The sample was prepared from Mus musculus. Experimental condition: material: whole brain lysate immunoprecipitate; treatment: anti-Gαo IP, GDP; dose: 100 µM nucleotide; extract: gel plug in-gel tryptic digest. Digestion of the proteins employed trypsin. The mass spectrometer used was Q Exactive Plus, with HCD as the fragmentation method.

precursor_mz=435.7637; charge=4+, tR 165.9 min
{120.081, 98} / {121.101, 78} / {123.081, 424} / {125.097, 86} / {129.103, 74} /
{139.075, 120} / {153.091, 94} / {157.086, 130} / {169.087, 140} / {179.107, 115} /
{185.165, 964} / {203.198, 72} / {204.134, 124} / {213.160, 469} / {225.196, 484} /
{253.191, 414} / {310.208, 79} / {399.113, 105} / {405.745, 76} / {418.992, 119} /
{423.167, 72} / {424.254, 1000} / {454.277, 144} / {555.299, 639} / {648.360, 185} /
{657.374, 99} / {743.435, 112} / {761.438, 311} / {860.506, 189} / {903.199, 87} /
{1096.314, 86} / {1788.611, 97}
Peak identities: y2 204.134, y4 454.277, y6 648.360, y7 761.438, y8 860.506, b2 253.191, b3 310.208, b4 424.254, b5 555.299, y1-H2O 129.103, a2 225.196, int. IV-CO 185.165, int. IV 213.160
Peptide candidates: {"[Delta:H(2)C(2)]-LLGNMIVIVLGHHLGK": "90%"}
Modified residues: an acetaldehyde adduct on the N-terminus
Matched intensity: 70%
Neutral mass: 1739.026 Da
Residues whose order the peaks leave open: L1-L2, I6-I8, G11-H12, H13-L14, G15-K16